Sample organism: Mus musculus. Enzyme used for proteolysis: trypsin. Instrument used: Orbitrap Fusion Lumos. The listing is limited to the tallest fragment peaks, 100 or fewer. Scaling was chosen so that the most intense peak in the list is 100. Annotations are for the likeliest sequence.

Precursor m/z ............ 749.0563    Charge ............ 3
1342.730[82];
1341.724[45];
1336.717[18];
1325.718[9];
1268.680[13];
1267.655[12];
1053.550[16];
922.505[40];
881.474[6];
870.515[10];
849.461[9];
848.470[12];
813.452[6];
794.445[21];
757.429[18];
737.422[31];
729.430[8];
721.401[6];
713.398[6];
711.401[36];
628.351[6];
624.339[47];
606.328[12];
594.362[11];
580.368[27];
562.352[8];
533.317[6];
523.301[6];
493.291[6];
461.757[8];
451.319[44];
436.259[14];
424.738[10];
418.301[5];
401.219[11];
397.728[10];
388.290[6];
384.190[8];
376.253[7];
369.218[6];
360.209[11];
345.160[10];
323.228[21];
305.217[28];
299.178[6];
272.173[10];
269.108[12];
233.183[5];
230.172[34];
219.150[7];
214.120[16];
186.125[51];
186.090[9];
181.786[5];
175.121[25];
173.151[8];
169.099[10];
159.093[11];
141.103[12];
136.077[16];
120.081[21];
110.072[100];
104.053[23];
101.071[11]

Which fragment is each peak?
ion	m/z
y1 +K(tmtpro)	451.319
y2 +E	580.368
y3 +M	711.401
y4 +H	848.470
y4²⁺	424.738
b1 +(tmtpro)-M	436.259
b3 +ST	624.339
b4 +L	737.422
b5 +G	794.445
b6 +Q	922.505
b7 +M	1053.550
y2-H2O	562.352
b3-H2O	606.328
internal MVN	345.160
Imm-Q	101.071
Imm-M	104.053
Imm-H	110.072
intact tag	305.217

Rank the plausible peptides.
(tmtpro)-MSTLGQMVNMHMEK(tmtpro)
Chance of being right: 0.99

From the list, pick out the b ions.
b1, b3, b4, b5, b6 and b7.

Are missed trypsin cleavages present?
Missed sites: 0.

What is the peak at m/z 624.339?
m/z 624.339 is due to b3, that is, the first 3 residues (MST), charge 1+.

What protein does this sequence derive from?
ABI gene family member 3 (Abi3, Q8BYZ1), residues 93 to 106; number of other genes with the same peptide: 1.